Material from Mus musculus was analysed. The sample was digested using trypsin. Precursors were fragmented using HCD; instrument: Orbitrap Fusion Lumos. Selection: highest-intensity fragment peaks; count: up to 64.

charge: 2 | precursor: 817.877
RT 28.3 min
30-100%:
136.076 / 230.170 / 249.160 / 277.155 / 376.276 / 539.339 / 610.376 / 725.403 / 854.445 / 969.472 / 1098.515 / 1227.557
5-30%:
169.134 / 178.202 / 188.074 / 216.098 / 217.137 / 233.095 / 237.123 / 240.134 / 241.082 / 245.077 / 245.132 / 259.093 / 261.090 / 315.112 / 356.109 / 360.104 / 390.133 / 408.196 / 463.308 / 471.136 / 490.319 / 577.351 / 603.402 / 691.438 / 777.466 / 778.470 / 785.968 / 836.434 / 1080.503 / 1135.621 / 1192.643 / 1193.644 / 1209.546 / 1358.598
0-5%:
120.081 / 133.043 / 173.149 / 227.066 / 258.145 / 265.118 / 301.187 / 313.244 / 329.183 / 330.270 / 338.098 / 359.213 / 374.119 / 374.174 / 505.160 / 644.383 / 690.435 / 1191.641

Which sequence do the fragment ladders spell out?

From precursor m/z 817.877 and charge 2+, the neutral mass comes to 1633.739 Da.

From the C-terminus, the y series, with water plus one proton (19.018) as its origin:
y1 376.276: +357.258 = K(+229.16)
y2 539.339: +163.063 = Y
y3 610.376: +71.037 = A
y4 725.403: +115.027 = D
y5 854.445: +129.042 = E
y6 969.472: +115.027 = D
y7 1098.515: +129.043 = E
y8 1227.557: +129.042 = E
y9 1358.598: +131.041 = M
Remainder from the last y ion to MH+: 276.15 = tentatively L/I + Y, order unknown

Here is the b series, read from the N-terminus and starting from a proton (1.007):
b2 277.155: +276.148 = tentatively L/I + Y, order unknown
b3 408.196: +131.041 = M

Putting the steps together: [276.148]MEEDEDAYK(tmt). This is not a full sequence.

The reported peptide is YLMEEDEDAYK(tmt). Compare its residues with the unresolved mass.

276.148: YL, 276.147 by calculation
Its calculated mass is 1633.738 Da, and the precursor gives 1633.739.

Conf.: 99%
Peak identities:
136.076  Imm-Y
217.137  int. LM-CO
227.066  int. ED-H2O
230.170  cleaved tag
233.095  int. ME-CO
241.082  int. EE-H2O
245.077  int. ED
245.132  int. LM
249.160  a2
259.093  int. EE
261.090  int. ME
277.155  b2
356.109  int. EED-H2O
360.104  int. DED
374.119  int. EED
374.174  int. LME
376.276  y1
390.133  int. MEE
408.196  b3
505.160  int. MEED
539.339  y2
610.376  y3
725.403  y4
836.434  y5-H2O
854.445  y5
969.472  y6
1080.503  y7-H2O
1098.515  y7
1209.546  y8-H2O
1227.557  y8
1358.598  y9